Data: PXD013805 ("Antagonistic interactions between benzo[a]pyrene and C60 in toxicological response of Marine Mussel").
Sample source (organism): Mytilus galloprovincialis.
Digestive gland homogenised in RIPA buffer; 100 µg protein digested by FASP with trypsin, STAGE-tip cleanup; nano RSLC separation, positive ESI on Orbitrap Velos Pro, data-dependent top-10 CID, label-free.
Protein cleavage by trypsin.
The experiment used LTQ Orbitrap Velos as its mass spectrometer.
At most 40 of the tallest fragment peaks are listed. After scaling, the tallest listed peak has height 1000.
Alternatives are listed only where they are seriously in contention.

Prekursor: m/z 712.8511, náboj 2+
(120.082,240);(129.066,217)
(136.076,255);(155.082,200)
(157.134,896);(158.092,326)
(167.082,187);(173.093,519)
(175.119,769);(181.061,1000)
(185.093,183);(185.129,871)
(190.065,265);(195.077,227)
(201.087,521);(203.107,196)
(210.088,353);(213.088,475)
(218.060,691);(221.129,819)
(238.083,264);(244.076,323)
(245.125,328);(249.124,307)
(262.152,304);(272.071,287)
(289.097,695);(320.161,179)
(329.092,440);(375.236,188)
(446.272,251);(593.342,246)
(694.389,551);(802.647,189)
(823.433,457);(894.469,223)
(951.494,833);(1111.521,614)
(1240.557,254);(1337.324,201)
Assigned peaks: 157.134 -> a2, 185.129 -> b2, 951.494 -> y9, 221.129 -> TF-28 internal, 175.119 -> y1, 289.097 -> C[+57.0215]GA internal, 218.060 -> C[+57.0215]G internal, 1111.521 -> y10, 694.389 -> y6, 201.087 -> AE internal, 173.093 -> AE-28 internal, 823.433 -> y7, 245.125 -> y2-17, 158.092 -> y1-17, 249.124 -> TF internal, 262.152 -> y2, 190.065 -> C[+57.0215]G-28 internal, 1240.557 -> y11, 446.272 -> y4, 593.342 -> y5, 120.082 -> F immonium, 894.469 -> y8, 129.066 -> GA internal, 375.236 -> y3, 320.161 -> TFA internal
Top hit: IAEC[+57.0215]GAETFALSR, probability 75% or LAEC[+57.0215]GAETFALSR, probability 25%
The sequence fits with Ile and with Leu.
Measured neutral mass: 1423.688 Da